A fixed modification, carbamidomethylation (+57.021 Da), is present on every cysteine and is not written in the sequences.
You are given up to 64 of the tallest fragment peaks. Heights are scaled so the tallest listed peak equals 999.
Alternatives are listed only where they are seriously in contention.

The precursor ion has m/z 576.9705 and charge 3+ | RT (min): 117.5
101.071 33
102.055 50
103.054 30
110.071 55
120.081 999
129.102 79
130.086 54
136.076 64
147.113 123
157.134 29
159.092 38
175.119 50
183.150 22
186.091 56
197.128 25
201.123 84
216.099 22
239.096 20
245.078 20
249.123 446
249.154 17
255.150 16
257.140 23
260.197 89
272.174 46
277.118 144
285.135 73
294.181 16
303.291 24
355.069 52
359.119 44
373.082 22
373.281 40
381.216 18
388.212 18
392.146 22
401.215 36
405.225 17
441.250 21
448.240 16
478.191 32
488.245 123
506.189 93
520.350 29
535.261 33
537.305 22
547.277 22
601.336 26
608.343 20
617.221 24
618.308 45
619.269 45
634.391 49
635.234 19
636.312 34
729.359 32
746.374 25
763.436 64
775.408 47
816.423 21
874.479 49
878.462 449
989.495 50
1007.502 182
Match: PLGPTAAFSASQIPSER
ID confidence: possible
Identified fragments: 120.08 = imm(F); 488.25 = y4; 175.12 = y1; 102.06 = imm(E); 101.07 = imm(Q); 601.34 = y5; 183.15 = a2; 537.31 = b6; 816.42 = y7; 608.34 = b7

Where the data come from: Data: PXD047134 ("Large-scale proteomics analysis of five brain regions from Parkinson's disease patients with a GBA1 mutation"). The sample under study is from Homo sapiens. Conditions of this sample: material: brain tissue; clinical group: control. Digest: trypsin. Run on Q Exactive HF, fragmented with HCD.